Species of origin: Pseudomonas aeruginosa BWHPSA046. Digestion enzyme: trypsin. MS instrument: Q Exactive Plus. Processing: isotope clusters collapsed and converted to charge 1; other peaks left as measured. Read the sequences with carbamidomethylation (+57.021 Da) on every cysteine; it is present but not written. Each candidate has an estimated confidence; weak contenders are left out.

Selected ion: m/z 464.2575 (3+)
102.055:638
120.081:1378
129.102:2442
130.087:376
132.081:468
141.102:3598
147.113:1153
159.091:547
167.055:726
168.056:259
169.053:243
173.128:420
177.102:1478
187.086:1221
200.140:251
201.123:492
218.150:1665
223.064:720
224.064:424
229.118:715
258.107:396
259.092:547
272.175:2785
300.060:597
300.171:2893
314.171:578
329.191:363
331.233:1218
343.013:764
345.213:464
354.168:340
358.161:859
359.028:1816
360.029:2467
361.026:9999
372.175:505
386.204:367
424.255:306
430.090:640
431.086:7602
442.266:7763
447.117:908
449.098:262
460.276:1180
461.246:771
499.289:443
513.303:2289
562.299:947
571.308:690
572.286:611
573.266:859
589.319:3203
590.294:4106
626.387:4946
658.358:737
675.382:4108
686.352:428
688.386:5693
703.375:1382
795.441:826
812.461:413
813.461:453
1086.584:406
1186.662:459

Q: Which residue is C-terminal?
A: It is lysine (K).

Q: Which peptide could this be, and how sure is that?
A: {"GFKQEIVEELAK": "99%"}

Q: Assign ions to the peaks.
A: 442.266 [y4-18] | 688.386 [y6] | 675.382 [a6] | 590.294 [b5] | 589.319 [y5] | 129.102 [y1-18] | 218.150 [y2] | 177.102 [a2] | 703.375 [b6] | 120.081 [Imm-F] | 187.086 [b2-18] | 331.233 [y3] | 460.276 [y4] | 147.113 [y1] | 562.299 [a5] | 358.161 [internal VEE] | 573.266 [b5-17] | 461.246 [b4] | 658.358 [y11-18(2+)] | 571.308 [y5-18] | 102.055 [Imm-E] | 572.286 [b5-18] | 314.171 [internal ELA] | 372.175 [internal EEL] | 201.123 [y2-17] | 1186.662 [y10] | 499.289 [internal KQEI] | 686.352 [b6-17] | 130.087 [y1-17] | 386.204 [internal KQE] | 354.168 [internal EEL-18] | 200.140 [y2-18]